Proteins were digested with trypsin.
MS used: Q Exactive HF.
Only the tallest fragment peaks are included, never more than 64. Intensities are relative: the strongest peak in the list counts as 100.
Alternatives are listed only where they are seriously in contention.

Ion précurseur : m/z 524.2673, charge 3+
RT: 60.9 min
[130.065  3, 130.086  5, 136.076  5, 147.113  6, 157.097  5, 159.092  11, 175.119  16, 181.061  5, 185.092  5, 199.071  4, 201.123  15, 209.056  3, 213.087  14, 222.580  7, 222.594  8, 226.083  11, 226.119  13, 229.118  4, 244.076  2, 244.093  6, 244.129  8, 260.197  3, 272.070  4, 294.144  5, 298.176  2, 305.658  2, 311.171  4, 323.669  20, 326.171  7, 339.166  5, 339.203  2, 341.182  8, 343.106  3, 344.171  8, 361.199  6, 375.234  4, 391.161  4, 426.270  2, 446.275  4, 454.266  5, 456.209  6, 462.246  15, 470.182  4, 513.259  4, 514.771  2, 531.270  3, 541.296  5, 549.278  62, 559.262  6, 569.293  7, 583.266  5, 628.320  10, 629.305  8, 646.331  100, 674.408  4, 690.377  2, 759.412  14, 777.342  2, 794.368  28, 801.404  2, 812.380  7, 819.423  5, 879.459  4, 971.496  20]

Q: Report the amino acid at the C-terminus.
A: Arginine, written R.

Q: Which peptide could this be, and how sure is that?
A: ENLDKPDIPSTWR (prob. 0.99)

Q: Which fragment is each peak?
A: 646.331 -> y5 | 549.278 -> y4 | 794.368 -> b7-18 | 323.669 -> y5(2+) | 971.496 -> y8 | 175.119 -> y1 | 201.123 -> int. LD-28 | 462.246 -> y3 | 213.087 -> int. PD | 759.412 -> y6 | 159.092 -> imm W | 226.083 -> b2-18 | 628.320 -> y5-18 | 341.182 -> int. DKP | 629.305 -> y5-17 | 244.129 -> int. DK | 344.171 -> y2-17 | 326.171 -> int. PDI | 812.380 -> b7 | 456.209 -> int. DKPD | 361.199 -> y2 | 244.093 -> b2 | 541.296 -> y9-18(2+) | 454.266 -> int. LDKP | 185.092 -> int. PS | 157.097 -> int. PS-28 | 339.166 -> b3-18 | 229.118 -> int. LD | 531.270 -> y4-18 | 298.176 -> int. IPS

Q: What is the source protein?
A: Aldose reductase (KK1_034986, A0A151RLX3), residues 11 to 23.